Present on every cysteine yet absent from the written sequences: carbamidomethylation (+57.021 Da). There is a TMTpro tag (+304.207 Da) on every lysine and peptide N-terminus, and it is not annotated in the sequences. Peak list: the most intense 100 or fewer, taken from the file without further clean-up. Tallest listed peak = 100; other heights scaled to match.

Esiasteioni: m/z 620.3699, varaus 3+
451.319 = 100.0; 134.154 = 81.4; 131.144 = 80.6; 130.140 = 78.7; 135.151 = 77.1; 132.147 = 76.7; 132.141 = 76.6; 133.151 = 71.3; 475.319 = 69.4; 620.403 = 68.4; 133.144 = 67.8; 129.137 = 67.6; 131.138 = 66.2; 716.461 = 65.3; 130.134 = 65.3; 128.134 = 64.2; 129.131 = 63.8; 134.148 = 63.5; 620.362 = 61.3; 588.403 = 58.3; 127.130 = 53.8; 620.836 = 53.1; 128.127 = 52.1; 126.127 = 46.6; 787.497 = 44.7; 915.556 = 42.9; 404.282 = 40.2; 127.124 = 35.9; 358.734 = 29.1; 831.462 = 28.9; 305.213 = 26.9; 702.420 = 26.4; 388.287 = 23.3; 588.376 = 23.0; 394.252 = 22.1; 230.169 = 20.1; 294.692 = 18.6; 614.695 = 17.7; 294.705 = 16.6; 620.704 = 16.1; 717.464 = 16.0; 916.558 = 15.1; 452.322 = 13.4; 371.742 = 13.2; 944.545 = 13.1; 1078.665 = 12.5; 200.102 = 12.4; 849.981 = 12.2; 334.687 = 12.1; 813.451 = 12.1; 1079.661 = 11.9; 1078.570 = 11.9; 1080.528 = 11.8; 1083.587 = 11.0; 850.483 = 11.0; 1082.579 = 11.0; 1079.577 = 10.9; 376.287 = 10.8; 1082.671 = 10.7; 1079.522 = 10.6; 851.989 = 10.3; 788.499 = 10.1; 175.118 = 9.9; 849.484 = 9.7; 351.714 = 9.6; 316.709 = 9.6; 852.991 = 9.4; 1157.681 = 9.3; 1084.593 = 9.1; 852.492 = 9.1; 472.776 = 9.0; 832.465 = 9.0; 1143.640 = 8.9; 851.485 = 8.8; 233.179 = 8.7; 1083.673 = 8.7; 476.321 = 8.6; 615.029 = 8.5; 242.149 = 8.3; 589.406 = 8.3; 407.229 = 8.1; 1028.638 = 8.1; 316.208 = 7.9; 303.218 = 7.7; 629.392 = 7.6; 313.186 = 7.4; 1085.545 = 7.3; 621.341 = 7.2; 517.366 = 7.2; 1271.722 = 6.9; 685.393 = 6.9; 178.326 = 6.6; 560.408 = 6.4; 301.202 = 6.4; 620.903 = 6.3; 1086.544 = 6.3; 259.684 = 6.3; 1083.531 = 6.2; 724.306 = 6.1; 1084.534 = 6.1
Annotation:
451.32,y1 +K
588.38,y2 +H
294.69,y2²⁺
702.42,y3 +N
351.71,y3²⁺
831.46,y4 +E
944.55,y5 +I
472.78,y5²⁺
1143.64,y7 +AQ
404.28,b1 +V
475.32,b2 +A
588.40,b3 +L
716.46,b4 +Q
787.50,b5 +A
915.56,b6 +Q
1028.64,b7 +I
1157.68,b8 +E
1271.72,b9 +N
685.39,y3-NH3
813.45,y4-H2O
407.23,y4-H2O²⁺
376.29,a1
560.41,a3
614.70,p-NH3³⁺
200.10,internal QA
242.15,internal LQ
313.19,internal ALQ
305.21,whole tag
126.13,reporter
127.12,reporter
127.13,reporter
128.13,reporter
128.13,reporter
129.13,reporter
129.14,reporter
130.13,reporter
130.14,reporter
131.14,reporter
131.14,reporter
132.14,reporter
132.15,reporter
133.14,reporter
133.15,reporter
134.15,reporter
134.15,reporter
135.15,reporter
452.32,y1 13C
476.32,b2 13C
589.41,b3 13C
615.03,p-NH3³⁺ 13C
717.46,b4 13C
788.50,b5 13C
832.47,y4 13C
916.56,b6 13C
Interpretation: VALQAQIENHK
Confidence in the match: high, 99%
Modifications: only the fixed ones
Formula: C70[13C]14H141N19[15N]4O23
Monoisotopic mass: 1858.0922 Da
Mass error: -2.3 ppm
Intensity explained: 75%
Cleavages seen: 10 of 10
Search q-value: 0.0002
From protein: Nesprin-2 (SYNE2, Q8WXH0)
Protein positions: 4770-4780
Organism: Homo sapiens
Measured neutral mass: 1858.088 Da
Residues the ladder does not order: none

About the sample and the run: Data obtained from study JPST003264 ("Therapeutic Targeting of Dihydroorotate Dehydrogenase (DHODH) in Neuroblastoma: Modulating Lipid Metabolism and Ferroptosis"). Sample species: Homo sapiens. Cells lysed in SDC/SLS phase-transfer buffer, reduced, alkylated, Lys-C/trypsin digested, TMTpro 18-plex labelled, pooled, high-pH reversed-phase fractionated into 8 fractions; nano-LC C18 50 min gradient, Orbitrap Fusion Lumos DDA HCD MS2. Recorded for this sample: strain: SK-N-BE(2)C; material: cells; medium: DMEM with 10% fetal bovine serum; mixed conditions: Regorafenib vs DMSO vehicle, DHODH shRNA knockdown vs LacZ control; fraction: fraction 7. Protein cleavage by trypsin. How were the spectra acquired? On Orbitrap Fusion Lumos, using HCD.